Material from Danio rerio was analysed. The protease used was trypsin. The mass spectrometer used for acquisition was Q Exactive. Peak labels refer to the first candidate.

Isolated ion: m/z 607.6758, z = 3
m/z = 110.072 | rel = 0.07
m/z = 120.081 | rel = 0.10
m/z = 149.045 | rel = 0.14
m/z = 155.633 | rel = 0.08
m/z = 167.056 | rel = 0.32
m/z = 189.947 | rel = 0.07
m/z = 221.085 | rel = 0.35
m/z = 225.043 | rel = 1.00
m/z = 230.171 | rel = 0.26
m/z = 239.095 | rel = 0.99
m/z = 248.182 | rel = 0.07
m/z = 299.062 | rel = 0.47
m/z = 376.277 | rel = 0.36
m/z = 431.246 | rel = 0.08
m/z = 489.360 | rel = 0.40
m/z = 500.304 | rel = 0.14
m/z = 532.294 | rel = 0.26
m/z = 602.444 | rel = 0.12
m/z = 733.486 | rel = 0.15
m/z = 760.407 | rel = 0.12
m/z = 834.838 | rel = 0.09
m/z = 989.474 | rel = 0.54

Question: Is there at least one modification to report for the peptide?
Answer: Yes, the peptide has a TMT 6/10/11-plex tag on the N-terminus and a TMT 6/10/11-plex tag on K12.

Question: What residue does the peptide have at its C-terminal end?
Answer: K (lysine).

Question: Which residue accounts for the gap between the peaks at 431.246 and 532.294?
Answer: The interval measures 101.048 and matches threonine (T), residue mass 101.048.

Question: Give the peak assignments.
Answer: 230.17 = cleaved tag, 376.28 = y1, 431.25 = b2, 489.36 = y2, 532.29 = b3, 602.44 = y3, 733.49 = y4, 760.41 = b5, 989.47 = b7

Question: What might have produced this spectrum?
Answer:
1. (tmt)-SNTLDNDVMLIK(tmt): 0.99

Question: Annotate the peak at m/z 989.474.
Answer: The annotation at m/z 989.474 is b7, which stands for the first 7 residues (SNTLDND), charge 1+.

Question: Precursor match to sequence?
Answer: Compared with the calculated m/z (607.6779), the error amounts to -3.5 ppm.

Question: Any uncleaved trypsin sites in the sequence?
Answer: Zero missed sites.

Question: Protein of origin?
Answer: trypsin (prss1, Q561Z7), residues 102 to 113.